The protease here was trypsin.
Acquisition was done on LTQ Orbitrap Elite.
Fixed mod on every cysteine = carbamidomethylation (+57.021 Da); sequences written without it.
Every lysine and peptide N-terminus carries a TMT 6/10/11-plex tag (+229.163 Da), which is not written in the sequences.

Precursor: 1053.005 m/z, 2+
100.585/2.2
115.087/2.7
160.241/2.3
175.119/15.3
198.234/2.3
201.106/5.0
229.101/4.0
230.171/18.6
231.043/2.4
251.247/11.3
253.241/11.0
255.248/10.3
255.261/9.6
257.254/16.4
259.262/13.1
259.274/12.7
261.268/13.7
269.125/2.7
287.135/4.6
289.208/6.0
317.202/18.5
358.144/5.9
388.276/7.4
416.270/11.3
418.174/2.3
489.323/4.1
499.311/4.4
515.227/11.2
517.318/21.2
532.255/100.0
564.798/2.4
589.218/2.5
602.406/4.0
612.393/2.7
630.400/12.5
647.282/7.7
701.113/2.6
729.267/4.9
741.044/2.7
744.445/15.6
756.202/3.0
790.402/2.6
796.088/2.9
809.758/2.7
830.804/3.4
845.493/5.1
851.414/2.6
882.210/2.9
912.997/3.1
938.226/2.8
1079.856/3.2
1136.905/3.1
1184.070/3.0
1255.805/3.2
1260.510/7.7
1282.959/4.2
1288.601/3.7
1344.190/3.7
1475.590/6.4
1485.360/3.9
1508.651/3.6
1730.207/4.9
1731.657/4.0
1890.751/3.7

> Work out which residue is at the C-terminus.
R (arginine).

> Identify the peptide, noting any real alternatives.
  SVTINTPASENDDPMER - 99%

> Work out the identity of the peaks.
y4	532.255
b3	517.318
cleaved tag	230.171
b1	317.202
b5	744.445
y1	175.119
b4	630.400
b2	416.270
y4-NH3	515.227
y5	647.282
y11	1260.510
a2	388.276
a1	289.208
internal PME	358.144
b6	845.493
internal PM-CO	201.106
y2-NH3	287.135
b3-H2O	499.311
a3	489.323
a4	602.406
internal PM	229.101
b4-H2O	612.393
y3-NH3	418.174